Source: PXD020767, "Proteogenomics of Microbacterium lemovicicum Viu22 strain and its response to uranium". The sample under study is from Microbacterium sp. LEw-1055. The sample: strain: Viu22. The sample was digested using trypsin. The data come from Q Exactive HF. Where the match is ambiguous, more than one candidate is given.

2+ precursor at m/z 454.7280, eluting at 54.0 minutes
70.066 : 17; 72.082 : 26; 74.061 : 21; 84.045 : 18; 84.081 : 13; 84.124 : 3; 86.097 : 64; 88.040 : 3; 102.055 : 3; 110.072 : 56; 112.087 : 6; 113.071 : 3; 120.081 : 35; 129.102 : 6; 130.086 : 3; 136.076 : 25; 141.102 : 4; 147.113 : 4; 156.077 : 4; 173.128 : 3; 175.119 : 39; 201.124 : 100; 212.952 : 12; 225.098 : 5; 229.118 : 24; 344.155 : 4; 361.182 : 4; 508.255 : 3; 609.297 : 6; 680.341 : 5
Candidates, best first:
#1 DLATFADR: 99%
Elemental formula: C39H61N11O14 | Monoisotopic mass: 907.4399 Da | Matched intensity: 60% | Bonds covered: 5 of 7 | Residues whose order the peaks leave open: D1-L2, A6-D7
Marked peaks:
m/z 74.061: T immonium
m/z 86.097: L/I immonium
m/z 88.040: a1
m/z 112.087: R-NH3 immonium
m/z 120.081: F immonium
m/z 175.119: y1
m/z 201.124: a2
m/z 229.118: b2
m/z 344.155: y3-NH3
m/z 361.182: y3
m/z 508.255: y4
m/z 609.297: y5
m/z 680.341: y6